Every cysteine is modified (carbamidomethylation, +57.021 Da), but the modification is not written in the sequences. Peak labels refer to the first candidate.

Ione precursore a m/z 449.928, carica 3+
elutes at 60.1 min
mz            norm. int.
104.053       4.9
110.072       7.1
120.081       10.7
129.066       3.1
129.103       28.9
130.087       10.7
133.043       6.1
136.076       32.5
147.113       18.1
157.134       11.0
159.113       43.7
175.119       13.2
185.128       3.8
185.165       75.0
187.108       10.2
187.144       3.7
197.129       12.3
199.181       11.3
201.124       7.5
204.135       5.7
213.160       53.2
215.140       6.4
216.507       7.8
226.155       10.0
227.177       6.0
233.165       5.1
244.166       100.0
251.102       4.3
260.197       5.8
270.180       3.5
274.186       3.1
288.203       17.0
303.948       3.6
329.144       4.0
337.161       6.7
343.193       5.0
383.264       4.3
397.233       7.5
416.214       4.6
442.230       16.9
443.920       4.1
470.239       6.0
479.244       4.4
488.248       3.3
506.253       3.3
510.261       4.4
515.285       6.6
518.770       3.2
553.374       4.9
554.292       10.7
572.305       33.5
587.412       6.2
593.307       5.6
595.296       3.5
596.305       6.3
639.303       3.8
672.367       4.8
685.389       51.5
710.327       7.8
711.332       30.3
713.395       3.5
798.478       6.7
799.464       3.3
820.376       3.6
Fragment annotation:
- y1, 147.113
- y2, 260.197
- y3++, 187.144
- y5, 587.412
- b8++, 488.248
- y1-H2O, 129.103
- y1-NH3, 130.087
- b8-H2O++, 479.244
- precursor-H2O+++, 443.920
- M immonium, 104.053
Proposed sequence: DRKETMTLILK (probable)
Formula: C58H106N16O18S
Monoisotopic mass: 1346.7592 Da
Intensity explained: 11%
Backbone bonds with an ion: 4 of 10
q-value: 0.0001
Protein: Ribosomal protein S6 kinase alpha-1 (Rps6ka1, P18653)
Organism: Mus musculus
Likely also present: VLLGVGDPK (2+), giving b2 213.160, y2 244.166, b4 383.264, y4 416.214, y5 515.285, y6 572.305, y7 685.389

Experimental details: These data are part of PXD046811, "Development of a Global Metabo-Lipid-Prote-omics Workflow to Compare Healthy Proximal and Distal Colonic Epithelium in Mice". The material is from Mus musculus. The sample: genotype: wild type; health: healthy. The peptides result from digestion with trypsin. Spectra were acquired by HCD fragmentation; the instrument was Q Exactive HF-X.